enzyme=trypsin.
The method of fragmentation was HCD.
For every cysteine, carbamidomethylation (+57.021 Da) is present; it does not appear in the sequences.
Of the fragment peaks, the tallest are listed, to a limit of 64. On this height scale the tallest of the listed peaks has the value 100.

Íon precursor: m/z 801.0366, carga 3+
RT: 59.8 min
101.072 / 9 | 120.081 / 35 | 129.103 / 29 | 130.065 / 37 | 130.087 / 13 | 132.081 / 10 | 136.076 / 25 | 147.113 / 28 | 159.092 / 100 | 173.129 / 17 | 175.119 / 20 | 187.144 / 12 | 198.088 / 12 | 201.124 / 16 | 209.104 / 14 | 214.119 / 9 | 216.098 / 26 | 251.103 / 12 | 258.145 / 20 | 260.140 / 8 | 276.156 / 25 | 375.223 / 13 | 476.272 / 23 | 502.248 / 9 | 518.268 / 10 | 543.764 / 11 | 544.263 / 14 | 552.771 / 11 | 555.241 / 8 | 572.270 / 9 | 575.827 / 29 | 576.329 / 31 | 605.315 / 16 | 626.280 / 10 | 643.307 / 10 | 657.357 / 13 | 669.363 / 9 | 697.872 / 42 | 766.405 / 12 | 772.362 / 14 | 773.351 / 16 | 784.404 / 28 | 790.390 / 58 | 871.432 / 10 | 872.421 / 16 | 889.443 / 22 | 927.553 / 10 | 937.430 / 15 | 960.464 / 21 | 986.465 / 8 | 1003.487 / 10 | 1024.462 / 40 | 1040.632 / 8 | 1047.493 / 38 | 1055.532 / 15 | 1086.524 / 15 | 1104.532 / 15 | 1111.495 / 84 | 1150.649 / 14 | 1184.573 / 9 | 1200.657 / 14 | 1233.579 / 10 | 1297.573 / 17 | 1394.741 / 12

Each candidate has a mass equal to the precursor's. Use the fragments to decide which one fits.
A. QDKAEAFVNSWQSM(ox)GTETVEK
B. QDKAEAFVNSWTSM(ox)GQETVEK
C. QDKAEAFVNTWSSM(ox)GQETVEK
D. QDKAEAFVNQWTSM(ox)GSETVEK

Option: C; peptide: QDKAEAFVNTWSSM(ox)GQETVEK. Looking at matched b and y ions, we get 10 for A, 13 for B, 17 for C and 10 for D.

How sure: very strong
Marked peaks:
a1 101.072
immonium F 120.081
y1-H2O 129.103
y1-NH3 130.087
y1 147.113
immonium W 159.092
internal TV-CO 173.129
internal TV 201.124
internal VN 214.119
a2 216.098
y2-H2O 258.145
y2 276.156
y3 375.223
y4 476.272
b9++ 502.248
b10-H2O++ 543.764
b10-NH3++ 544.263
b10++ 552.771
b5-NH3 555.241
b5 572.270
y5 605.315
b6-NH3 626.280
b6 643.307
b7-H2O 772.362
b7-NH3 773.351
y7 790.390
b8-H2O 871.432
b8-NH3 872.421
b8 889.443
y8 937.430
y9-CH4SO 960.464
b9-NH3 986.465
b9 1003.487
y9 1024.462
y10-CH4SO 1047.493
b10-H2O 1086.524
b10 1104.532
y10 1111.495
y11-CH4SO 1233.579
y11 1297.573